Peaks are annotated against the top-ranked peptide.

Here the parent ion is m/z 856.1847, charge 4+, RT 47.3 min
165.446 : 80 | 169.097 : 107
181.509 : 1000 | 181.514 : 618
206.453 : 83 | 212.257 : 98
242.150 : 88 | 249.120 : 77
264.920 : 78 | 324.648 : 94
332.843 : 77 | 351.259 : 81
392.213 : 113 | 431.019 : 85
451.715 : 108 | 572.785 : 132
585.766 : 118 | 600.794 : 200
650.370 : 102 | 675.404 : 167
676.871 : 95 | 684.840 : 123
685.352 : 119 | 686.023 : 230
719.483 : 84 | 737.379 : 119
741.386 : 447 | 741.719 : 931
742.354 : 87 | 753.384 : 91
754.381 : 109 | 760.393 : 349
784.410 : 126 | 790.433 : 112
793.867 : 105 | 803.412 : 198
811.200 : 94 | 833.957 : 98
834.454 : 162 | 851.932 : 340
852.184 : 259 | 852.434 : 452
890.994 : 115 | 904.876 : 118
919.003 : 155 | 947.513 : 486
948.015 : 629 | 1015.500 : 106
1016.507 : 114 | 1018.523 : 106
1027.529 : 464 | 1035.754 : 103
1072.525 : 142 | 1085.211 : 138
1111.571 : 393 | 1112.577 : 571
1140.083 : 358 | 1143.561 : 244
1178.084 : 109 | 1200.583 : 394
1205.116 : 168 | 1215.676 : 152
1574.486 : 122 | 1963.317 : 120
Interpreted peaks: 242.150: internal-LGA; 392.213: y4; 451.715: b8²⁺; 600.794: b12²⁺; 675.404: y7; 676.871: y14²⁺; 684.840: b14²⁺; 685.352: y22³⁺; 741.386: y24³⁺; 741.719: y24³⁺ M+1; 760.393: y25³⁺; 790.433: y17²⁺; 833.957: y18²⁺; 834.454: y18²⁺ M+1; 851.932: precursor-NH3⁴⁺; 852.184: precursor-NH3⁴⁺ M+1; 852.434: precursor-NH3⁴⁺ M+2; 919.003: y20²⁺; 947.513: y21²⁺; 948.015: y21²⁺ M+1; 1015.500: b9; 1016.507: b9 M+1; 1018.523: y22-H2O²⁺; 1027.529: y22²⁺; 1072.525: b10; 1111.571: y24²⁺; 1140.083: y25²⁺; 1143.561: b11; 1200.583: b12; 1215.676: y13
Best candidate: GLSALHYC(+57.02)LGAGPAC(+57.02)GGLSGLGHGPAMALALVSSAK, probability 90%
Modifications: carbamidomethylation on C8 and carbamidomethylation on C15; Monoisotopic mass: 3420.7105 Da; Intensity explained: 58%; Backbone bonds with an ion: 14 of 35; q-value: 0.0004; Protein: Uncharacterized protein (CHLRE_04g217908v5, A0A2K3DTD6); Protein's organism: Chlamydomonas reinhardtii; Residues whose order the peaks leave open: G1-C8, P13-A14, G17-L18, G20-G22, G24-L29, A30-V32, S33-K36

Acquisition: Sample: Chlamydomonas reinhardtii. The sample: strain: CC-4422 (dhc1b-3, mt+); genotype: dhc1b-3 temperature-sensitive dynein-2 heavy chain mutant; material: cilia; treatment: 34 °C for 10 hours, in situ DSSO cross-linking; medium: Tris-acetate-phosphate (TAP); extract: DSSO cross-linked peptides, size exclusion chromatography fraction; fraction: SEC A4. Protease used: trypsin. Mass spectrometer: Orbitrap Eclipse.